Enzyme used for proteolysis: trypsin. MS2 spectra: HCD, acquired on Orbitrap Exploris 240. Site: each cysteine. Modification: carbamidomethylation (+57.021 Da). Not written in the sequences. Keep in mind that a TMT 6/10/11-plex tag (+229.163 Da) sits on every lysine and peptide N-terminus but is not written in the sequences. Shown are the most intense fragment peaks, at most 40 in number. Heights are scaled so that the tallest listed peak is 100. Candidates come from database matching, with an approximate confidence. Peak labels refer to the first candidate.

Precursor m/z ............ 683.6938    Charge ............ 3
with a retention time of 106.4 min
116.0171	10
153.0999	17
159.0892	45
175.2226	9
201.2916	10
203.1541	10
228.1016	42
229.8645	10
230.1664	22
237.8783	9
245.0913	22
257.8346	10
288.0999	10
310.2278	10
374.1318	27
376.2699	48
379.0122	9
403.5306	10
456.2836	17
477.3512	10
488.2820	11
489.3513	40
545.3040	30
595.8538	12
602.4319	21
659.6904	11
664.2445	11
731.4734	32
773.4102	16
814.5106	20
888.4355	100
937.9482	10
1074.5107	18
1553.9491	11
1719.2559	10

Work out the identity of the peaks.
y1 = 376.2699, y2 = 489.3513, y3 = 602.4319, y4 = 731.4734, y6 2+ = 488.2820, b3 = 545.3040, b5 = 773.4102, b6 = 888.4355, b7 = 1074.5107, y5-CH4SO = 814.5106, y6-CH4SO 2+ = 456.2836, internal-PM[Oxidation] = 245.0913, internal-PM[Oxidation]E = 374.1318, W immonium = 159.0892, cleaved tag = 230.1664

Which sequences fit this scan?
SLDLDDWPM[Oxidation]ELIK (very high, 99%)